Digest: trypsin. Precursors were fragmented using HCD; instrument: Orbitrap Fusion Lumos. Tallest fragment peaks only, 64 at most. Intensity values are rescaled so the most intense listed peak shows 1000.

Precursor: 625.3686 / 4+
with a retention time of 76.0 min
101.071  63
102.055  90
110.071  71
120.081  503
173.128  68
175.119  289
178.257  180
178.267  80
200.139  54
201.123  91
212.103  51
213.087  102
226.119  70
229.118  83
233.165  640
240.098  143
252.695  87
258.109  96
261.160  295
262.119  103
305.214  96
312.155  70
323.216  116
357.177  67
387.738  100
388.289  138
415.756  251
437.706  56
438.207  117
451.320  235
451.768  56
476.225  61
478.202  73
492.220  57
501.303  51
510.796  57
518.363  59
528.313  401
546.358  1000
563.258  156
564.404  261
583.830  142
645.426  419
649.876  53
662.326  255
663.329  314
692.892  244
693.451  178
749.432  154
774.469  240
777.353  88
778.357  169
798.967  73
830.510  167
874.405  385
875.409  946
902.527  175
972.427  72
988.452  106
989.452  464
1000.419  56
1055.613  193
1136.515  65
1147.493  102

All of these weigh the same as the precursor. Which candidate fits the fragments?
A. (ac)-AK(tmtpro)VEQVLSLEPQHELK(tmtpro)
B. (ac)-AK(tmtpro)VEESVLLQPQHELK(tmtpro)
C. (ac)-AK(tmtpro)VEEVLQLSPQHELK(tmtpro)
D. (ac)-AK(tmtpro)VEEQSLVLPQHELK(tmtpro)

Candidate A, (ac)-AK(tmtpro)VEQVLSLEPQHELK(tmtpro).

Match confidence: 99%
Annotated peaks: imm Q 101.071, imm E 102.055, imm H 110.071, cleaved tag 305.214, b3^2 323.216, internal-VEQ 357.177, b4^2 387.738, y4^2 415.756, y1 451.320, b5^2 451.768, internal-EPQH 492.220, b6^2 501.303, a2 518.363, y6^2 528.313, b2 546.358, y2 564.404, y7-H2O^2 583.830, b3 645.426, y9^2 692.892, y3 693.451, y10^2 749.432, b4 774.469, y11^2 798.967, y4 830.510, b5 902.527, y6 1055.613